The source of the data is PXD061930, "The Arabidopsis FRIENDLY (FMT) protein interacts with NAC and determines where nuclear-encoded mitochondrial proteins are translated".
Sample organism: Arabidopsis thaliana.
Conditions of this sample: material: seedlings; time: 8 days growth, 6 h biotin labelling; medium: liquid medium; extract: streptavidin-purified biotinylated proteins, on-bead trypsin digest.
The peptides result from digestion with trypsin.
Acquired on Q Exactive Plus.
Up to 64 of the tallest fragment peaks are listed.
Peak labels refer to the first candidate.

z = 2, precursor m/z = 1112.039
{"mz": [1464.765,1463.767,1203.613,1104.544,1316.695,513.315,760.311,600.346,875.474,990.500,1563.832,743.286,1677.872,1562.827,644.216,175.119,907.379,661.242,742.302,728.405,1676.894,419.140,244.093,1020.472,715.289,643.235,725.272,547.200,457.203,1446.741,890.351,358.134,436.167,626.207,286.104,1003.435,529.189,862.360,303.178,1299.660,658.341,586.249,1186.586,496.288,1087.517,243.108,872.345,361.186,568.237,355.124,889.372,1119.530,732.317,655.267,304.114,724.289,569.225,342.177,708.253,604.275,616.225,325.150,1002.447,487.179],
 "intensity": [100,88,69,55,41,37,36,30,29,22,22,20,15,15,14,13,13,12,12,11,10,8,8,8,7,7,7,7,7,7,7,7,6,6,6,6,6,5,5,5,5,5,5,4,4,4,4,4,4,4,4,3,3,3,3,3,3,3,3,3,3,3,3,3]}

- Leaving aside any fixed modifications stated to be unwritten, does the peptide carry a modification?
  Nope.

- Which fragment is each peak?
  175.119 = y1 | 303.178 = y2 | 513.315 = y4 | 600.346 = y5 | 728.405 = y6 | 875.474 = y7 | 990.500 = y8 | 1104.544 = y9 | 1203.613 = y10 | 1316.695 = y11 | 1463.767 = y12 | 1562.827 = y13 | 304.114 = b3 | 419.140 = b4 | 547.200 = b5 | 661.242 = b6 | 760.311 = b7 | 907.379 = b8 | 1020.472 = b9 | 1119.530 = b10 | 496.288 = y4-NH3 | 1087.517 = y9-NH3 | 1186.586 = y10-NH3 | 1299.660 = y11-NH3 | 1446.741 = y12-NH3 | 286.104 = b3-H2O | 529.189 = b5-H2O | 643.235 = b6-H2O | 644.216 = b6-NH3 | 742.302 = b7-H2O | 743.286 = b7-NH3 | 889.372 = b8-H2O | 890.351 = b8-NH3 | 1002.447 = b9-H2O | 1003.435 = b9-NH3 | 732.317 = a7 | 243.108 = QN internal | 244.093 = DQ internal | 342.177 = QNV internal | 358.134 = DQN internal | 361.186 = NVF internal | 457.203 = DQNV internal | 487.179 = EDQN internal | 1464.765 = y12 isotope | 1563.832 = y13 isotope

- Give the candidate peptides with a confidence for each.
  SSEDQNVFIVNDFQSPLQR
Posterior probability: 99%

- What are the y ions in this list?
  y1, y2, y4, y5, y6, y7, y8, y9, y10, y11, y12 and y13.

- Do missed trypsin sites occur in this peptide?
  No missed cleavages.